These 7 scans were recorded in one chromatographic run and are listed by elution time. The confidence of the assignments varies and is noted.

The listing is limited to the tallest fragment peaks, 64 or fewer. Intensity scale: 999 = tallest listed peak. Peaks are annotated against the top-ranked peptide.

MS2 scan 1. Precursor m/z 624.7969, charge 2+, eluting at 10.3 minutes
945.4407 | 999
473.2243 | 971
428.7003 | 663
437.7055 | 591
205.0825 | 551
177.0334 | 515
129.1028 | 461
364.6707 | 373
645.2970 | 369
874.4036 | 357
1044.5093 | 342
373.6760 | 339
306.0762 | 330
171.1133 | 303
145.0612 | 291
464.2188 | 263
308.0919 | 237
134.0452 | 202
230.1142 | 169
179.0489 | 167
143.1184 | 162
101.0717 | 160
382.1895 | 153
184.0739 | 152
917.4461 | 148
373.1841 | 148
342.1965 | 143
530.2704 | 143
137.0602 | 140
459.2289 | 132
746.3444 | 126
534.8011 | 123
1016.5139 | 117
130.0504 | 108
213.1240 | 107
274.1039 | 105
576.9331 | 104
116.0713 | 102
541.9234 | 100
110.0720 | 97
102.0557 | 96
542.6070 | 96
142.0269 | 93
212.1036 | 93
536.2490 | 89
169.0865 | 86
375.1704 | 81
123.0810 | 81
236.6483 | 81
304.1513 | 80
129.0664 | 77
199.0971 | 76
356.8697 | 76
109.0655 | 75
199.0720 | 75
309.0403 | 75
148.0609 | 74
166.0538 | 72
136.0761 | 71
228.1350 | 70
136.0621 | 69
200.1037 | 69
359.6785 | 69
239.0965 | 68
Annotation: y1 (134.0452); y2 (205.0825); y3 (304.1513); b5 (459.2289); b6 (530.2704); b7 (645.2970); b8 (746.3444); b8(2+) (373.6760); b9 (874.4036); b9(2+) (437.7055); b10 (945.4407); b10(2+) (473.2243); b11 (1044.5093); b8-H2O(2+) (364.6707); b9-H2O(2+) (428.7003); b10-H2O(2+) (464.2188); a10 (917.4461); a11 (1016.5139); int. AV-CO (143.1184); int. SG (145.0612); int. AV (171.1133); int. QA (200.1037); int. TQ-H2O (212.1036); int. TQ (230.1142); immonium Q (101.0717)
Sequences that fit:
1. RSGSAADTQAVAD: very strong

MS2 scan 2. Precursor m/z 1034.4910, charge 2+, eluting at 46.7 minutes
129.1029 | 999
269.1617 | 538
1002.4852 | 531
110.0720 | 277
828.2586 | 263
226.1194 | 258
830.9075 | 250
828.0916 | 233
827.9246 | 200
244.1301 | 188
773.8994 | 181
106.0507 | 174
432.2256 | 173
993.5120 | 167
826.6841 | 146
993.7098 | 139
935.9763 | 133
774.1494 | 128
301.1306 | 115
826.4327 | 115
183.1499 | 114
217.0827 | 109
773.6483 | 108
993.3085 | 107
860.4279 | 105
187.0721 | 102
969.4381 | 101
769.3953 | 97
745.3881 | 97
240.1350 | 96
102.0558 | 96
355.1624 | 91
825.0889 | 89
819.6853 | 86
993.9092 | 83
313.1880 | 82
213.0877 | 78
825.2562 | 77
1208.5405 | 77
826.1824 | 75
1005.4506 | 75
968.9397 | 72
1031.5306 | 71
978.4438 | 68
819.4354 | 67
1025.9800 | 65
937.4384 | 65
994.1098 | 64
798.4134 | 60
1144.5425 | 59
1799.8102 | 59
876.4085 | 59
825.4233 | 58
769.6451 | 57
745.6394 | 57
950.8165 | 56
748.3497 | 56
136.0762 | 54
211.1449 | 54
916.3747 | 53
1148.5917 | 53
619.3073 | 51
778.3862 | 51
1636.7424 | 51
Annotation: y2 (269.1617); y3 (432.2256); y8 (860.4279); b11 (1208.5405); b16 (1636.7424); b17 (1799.8102); b18(2+) (968.9397); b9-NH3 (1005.4506); b11-CH4SO (1144.5425); precursor-CH4SO(2+) (1002.4852); precursor-NH3(2+) (1025.9800); immonium E (102.0558); immonium H (110.0720); immonium Y (136.0762); b18(2+) isotope (969.4381)
Sequences that fit:
1. GYRM(ox)VVNEGADGGQSVYHI: weak

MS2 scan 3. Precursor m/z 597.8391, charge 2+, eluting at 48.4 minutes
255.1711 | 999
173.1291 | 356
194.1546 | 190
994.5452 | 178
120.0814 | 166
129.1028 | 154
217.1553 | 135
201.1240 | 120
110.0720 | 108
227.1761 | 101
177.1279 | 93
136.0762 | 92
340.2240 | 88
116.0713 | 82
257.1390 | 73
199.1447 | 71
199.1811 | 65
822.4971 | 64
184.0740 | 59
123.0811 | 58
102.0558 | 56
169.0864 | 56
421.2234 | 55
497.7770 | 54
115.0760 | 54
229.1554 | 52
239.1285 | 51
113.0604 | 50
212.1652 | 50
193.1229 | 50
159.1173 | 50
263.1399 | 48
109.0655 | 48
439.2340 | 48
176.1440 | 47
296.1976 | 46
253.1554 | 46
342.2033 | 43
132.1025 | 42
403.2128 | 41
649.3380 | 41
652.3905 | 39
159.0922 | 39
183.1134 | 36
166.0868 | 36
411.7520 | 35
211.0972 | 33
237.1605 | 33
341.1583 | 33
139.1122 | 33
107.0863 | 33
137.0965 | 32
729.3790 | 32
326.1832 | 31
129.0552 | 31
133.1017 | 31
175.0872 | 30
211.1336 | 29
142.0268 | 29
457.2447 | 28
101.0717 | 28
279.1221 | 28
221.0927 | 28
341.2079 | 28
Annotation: y1 (132.1025); y3 (326.1832); y6 (652.3905); y8 (822.4971); y8(2+) (411.7520); y10 (994.5452); y10(2+) (497.7770); b2 (201.1240); b2-H2O (183.1134); a2 (173.1291); immonium H (110.0720)
Sequences that fit:
1. SIGDGIARVHGL: moderate

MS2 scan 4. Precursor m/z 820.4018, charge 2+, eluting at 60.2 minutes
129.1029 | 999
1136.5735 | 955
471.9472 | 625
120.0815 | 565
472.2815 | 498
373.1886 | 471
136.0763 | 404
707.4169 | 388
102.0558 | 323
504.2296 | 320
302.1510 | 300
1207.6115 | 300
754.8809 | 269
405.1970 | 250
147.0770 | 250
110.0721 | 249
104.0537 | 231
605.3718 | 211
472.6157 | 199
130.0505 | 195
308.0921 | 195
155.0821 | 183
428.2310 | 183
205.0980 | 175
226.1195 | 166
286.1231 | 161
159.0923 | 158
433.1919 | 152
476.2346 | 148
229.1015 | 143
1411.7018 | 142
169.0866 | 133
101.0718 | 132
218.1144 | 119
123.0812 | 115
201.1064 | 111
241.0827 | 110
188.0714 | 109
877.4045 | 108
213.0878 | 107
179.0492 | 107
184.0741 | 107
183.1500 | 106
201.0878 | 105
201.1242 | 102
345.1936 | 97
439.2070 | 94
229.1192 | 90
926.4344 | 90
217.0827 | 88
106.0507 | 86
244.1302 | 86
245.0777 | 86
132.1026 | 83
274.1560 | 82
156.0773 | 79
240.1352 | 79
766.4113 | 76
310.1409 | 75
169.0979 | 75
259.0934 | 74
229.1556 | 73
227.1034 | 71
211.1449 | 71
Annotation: y2 (310.1409); y8 (926.4344); y10 (1136.5735); y11 (1207.6115); y13 (1411.7018); y14(2+) (754.8809); b2 (229.1015); b3 (286.1231); b4 (433.1919); b5 (504.2296); a2 (201.1064); a4 (405.1970); a5 (476.2346); int. PGF (302.1510); int. PGFA (373.1886); immonium Q (101.0718); immonium M (104.0537); immonium F (120.0815); immonium Y (136.0763)
Sequences that fit:
1. MPGFAPLTSRGSQQY: very strong

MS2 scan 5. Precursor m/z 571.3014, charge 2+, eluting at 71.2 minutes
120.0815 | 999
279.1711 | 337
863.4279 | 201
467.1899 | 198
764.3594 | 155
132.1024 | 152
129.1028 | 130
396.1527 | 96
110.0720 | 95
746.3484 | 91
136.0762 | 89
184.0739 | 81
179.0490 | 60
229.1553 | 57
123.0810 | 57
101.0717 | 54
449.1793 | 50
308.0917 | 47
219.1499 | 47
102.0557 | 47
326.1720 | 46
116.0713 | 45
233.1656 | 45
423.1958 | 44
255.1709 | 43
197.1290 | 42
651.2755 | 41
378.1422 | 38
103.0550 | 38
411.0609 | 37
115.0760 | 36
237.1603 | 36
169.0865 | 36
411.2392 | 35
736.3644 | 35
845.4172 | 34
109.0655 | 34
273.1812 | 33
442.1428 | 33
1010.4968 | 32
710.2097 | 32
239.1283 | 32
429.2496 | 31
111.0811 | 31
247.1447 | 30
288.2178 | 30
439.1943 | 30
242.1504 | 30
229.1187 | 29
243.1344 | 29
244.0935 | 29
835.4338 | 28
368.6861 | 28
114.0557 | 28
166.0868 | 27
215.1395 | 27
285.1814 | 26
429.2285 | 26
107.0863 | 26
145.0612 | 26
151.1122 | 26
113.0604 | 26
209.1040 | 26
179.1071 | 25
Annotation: y1 (132.1024); y2 (279.1711); b3 (396.1527); b4 (467.1899); b6 (651.2755); b7 (764.3594); b8 (863.4279); b9 (1010.4968); b3-H2O (378.1422); b4-H2O (449.1793); b7-H2O (746.3484); b8-H2O (845.4172); a1 (102.0557); a4 (439.1943); a7 (736.3644); a8 (835.4338); int. HA (209.1040); int. VF-CO (219.1499); int. VF (247.1447); immonium H (110.0720); immonium F (120.0815)
Sequences that fit:
1. EEHAPSIVFI: very strong

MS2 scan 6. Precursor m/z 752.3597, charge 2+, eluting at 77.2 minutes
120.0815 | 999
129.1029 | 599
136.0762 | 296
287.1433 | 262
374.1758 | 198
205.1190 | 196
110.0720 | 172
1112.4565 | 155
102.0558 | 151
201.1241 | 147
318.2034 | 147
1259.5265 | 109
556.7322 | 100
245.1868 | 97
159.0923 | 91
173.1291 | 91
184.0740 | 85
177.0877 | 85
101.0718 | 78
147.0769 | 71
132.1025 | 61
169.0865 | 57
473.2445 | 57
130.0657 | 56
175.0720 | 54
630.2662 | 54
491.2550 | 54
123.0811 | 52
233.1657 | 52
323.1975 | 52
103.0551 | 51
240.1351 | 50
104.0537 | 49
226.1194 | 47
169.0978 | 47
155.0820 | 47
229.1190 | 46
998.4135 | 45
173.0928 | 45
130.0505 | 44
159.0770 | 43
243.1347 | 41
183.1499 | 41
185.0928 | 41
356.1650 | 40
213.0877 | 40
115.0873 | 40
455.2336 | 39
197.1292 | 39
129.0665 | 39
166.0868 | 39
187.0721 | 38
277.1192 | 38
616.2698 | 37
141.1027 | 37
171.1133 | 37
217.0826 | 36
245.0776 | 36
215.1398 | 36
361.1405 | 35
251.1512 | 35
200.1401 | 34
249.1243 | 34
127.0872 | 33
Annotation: y1 (132.1025); y2 (245.1868); b8 (998.4135); b9 (1112.4565); b9(2+) (556.7322); b10 (1259.5265); b10(2+) (630.2662); immonium E (102.0558); immonium F (120.0815); immonium Y (136.0762)
Sequences that fit:
1. YGEKFEDENFIL: moderate

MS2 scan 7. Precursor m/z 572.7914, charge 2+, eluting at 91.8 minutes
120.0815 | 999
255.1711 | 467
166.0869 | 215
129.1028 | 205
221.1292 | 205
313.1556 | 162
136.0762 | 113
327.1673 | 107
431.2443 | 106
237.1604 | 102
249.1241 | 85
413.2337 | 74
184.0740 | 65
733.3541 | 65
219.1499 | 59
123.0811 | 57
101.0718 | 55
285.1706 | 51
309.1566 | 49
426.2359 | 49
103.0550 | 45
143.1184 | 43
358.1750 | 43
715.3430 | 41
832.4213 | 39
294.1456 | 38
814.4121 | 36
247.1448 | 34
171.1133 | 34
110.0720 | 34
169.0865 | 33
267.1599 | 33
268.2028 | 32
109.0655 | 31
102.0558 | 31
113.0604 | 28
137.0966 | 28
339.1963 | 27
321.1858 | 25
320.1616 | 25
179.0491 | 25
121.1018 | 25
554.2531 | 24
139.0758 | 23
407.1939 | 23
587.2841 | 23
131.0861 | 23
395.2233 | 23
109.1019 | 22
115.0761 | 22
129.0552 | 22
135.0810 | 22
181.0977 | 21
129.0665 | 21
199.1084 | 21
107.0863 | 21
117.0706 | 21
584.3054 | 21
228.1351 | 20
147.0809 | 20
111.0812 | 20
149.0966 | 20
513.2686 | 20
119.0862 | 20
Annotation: y1 (166.0869); y2 (313.1556); b2 (249.1241); b3 (320.1616); b4 (407.1939); b7 (733.3541); b8 (832.4213); b6-H2O (587.2841); b7-H2O (715.3430); b8-H2O (814.4121); a2 (221.1292); int. PT-CO (171.1133); int. PT-H2O (181.0977); int. PT (199.1084); int. VF-CO (219.1499); int. QV (228.1351); int. VF (247.1448); int. PTQ-H2O (309.1566); int. PTQ (327.1673); int. PTQV (426.2359); immonium Q (101.0718); immonium F (120.0815)
Sequences that fit:
1. TFASPTQVFF: strong

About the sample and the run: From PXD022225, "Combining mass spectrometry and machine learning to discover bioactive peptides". The material is from Mus musculus. Peptidome map of seven metabolically active mouse tissues (liver, muscle, ileum, brain, pancreas, epididymal and subcutaneous fat) from four diabetes-research mouse groups: leptin receptor-deficient db/db versus db/+ on C57BL/KS, and C57BL/6J on low-fat versus high-fat diet, with 12 animals per group. The data were used to train a machine learning model that ranks candidate bioactive peptides, some of which were then tested for function. The sample: material: brain; strain: C57BL/KS; genotype: Lepr db/+; health: lean control; time: age 15 weeks. No protease was used to prepare these peptides. For these spectra the fragmentation method was HCD.